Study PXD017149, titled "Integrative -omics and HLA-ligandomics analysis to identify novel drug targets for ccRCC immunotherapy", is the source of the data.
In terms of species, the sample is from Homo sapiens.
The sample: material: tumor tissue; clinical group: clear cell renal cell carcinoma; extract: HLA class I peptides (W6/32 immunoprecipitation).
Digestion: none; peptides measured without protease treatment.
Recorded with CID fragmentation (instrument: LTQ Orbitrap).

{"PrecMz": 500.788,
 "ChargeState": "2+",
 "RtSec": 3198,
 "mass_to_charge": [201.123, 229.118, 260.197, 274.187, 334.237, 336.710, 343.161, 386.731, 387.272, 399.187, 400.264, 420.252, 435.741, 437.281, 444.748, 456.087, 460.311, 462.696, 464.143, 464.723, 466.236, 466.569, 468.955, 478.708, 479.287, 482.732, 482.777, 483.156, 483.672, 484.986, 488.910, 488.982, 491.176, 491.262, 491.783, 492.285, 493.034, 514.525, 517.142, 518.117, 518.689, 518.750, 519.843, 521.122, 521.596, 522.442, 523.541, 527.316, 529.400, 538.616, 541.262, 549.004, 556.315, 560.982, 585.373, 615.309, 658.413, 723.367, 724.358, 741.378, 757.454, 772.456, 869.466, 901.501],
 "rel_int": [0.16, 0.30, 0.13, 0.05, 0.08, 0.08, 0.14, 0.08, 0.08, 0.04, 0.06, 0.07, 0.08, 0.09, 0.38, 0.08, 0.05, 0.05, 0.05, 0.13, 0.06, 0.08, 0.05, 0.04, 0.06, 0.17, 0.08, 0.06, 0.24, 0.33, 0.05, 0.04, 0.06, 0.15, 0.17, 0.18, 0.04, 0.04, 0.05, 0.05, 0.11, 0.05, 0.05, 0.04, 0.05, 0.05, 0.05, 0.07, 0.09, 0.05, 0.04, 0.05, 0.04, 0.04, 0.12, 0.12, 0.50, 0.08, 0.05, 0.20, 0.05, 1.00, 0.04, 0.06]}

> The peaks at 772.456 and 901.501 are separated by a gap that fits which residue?
A difference of 129.045 is observed; it matches glutamate (E), residue mass 129.043.

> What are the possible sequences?
VENPTSIKL - very strong

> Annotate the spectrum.
201.123 a(2); 229.118 b(2); 260.197 y(2); 343.161 b(3); 386.731 y(7)^2+; 460.311 y(4); 491.783 p-H2O^2+; 492.285 p-H2O^2+ M+1; 527.316 int(PTSIK); 541.262 b(5); 658.413 y(6); 723.367 b(7)-H2O; 741.378 b(7); 772.456 y(7); 869.466 b(8); 901.501 y(8)

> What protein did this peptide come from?
HMG domain-containing protein 3 (HMGXB3, Q12766), residues 295 to 303.

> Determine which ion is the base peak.
The peak at m/z 772.456 is the ion y(7), which here means the last 7 residues (NPTSIKL), charge 1+.